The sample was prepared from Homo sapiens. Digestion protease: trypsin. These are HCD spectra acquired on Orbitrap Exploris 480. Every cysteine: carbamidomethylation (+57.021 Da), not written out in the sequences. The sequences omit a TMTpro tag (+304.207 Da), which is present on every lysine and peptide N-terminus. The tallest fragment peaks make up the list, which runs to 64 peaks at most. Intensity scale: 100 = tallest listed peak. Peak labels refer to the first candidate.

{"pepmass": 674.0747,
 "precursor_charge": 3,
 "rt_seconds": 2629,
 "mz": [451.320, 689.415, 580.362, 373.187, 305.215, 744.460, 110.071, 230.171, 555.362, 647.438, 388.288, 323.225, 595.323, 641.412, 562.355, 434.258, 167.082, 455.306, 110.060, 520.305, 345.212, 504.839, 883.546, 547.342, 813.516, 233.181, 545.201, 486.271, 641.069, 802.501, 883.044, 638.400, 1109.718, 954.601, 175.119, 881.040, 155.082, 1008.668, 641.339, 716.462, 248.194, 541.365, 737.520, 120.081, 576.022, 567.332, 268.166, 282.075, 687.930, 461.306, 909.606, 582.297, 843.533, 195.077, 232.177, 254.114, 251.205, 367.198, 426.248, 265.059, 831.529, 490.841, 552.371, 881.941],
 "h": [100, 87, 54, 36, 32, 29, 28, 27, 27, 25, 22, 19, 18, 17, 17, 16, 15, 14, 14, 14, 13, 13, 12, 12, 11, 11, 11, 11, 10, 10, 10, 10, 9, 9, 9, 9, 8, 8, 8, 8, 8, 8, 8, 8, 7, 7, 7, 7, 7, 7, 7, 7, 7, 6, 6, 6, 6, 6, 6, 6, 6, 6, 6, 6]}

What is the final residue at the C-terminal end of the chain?
Lysine, symbol K.

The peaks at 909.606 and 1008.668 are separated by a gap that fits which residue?
Difference 99.062, in line with valine (V) (residue mass 99.068).

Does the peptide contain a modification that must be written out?
Yes, it carries phosphorylation on S7.

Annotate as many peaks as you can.
451.320 = y1 +K | 647.438 = y3 +PV | 737.520 = b1 +K | 909.606 = b3 +AT | 455.306 = b3(2+) | 1008.668 = b4 +V | 504.839 = b4(2+) | 1109.718 = b5 +T | 555.362 = b5(2+) | 716.462 = y4-98 | 813.516 = y5-98 | 638.400 = b7-98(2+) | 641.412 = precursor-98(3+) | 305.215 = whole tag

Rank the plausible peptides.
* KATVTPS[Phospho]PVK | 98%

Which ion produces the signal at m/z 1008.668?
What appears at m/z 1008.668 is b4, namely the first 4 residues (KATV), charge 1+.

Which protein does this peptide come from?
Nuclear ubiquitous casein and cyclin-dependent kinase substrate 1 (NUCKS1, Q9H1E3), residues 175 to 184.

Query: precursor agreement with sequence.
Error +3.5 ppm vs. calculated m/z 674.0723.